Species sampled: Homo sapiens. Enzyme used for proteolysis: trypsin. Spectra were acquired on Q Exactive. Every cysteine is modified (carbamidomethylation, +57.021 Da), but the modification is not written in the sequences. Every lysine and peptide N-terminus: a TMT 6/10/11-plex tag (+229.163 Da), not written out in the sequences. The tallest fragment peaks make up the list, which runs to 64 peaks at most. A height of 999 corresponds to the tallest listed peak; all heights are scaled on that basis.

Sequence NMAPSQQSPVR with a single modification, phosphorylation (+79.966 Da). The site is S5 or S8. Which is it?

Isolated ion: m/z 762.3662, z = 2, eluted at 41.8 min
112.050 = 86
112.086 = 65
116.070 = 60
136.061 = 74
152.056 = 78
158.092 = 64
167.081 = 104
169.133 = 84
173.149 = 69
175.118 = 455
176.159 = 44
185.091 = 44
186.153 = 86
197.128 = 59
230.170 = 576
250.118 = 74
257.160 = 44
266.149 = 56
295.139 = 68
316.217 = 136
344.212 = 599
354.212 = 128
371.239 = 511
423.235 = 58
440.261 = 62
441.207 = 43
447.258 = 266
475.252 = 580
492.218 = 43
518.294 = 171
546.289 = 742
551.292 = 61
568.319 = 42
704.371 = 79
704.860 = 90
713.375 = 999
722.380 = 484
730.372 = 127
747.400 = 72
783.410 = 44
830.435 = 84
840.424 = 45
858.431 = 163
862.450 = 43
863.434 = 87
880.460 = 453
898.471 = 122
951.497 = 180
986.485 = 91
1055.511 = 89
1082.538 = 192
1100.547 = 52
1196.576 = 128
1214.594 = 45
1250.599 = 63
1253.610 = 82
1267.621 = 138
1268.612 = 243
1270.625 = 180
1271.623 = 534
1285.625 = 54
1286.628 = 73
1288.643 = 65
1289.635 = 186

Ion evidence (b5 at 730.372, b6 at 858.431 and b7 at 986.485) fits S8, not S5. The modified residue is S8: NMAPSQQS[Phospho]PVR.

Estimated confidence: secure, 99%
Matched peaks: 112.086 -> immonium R-NH3, 158.092 -> y1-NH3, 167.081 -> internal-PS-H2O, 169.133 -> internal-PV-CO, 175.118 -> y1, 185.091 -> internal-PS, 197.128 -> internal-PV, 230.170 -> intact tag, 257.160 -> y2-NH3, 316.217 -> a1, 344.212 -> b1, 354.212 -> y3-NH3, 371.239 -> y3, 440.261 -> y4-H3PO4, 441.207 -> internal-PSQQ, 447.258 -> a2, 475.252 -> b2, 518.294 -> a3, 546.289 -> b3, 568.319 -> y5-H3PO4, 713.375 -> p-H3PO4(2+), 730.372 -> b5, 783.410 -> y7-H3PO4, 830.435 -> a6, 840.424 -> b6-H2O, 858.431 -> b6, 880.460 -> y8-H3PO4, 951.497 -> y9-H3PO4, 986.485 -> b7, 1055.511 -> b8-H3PO4, 1082.538 -> y10-H3PO4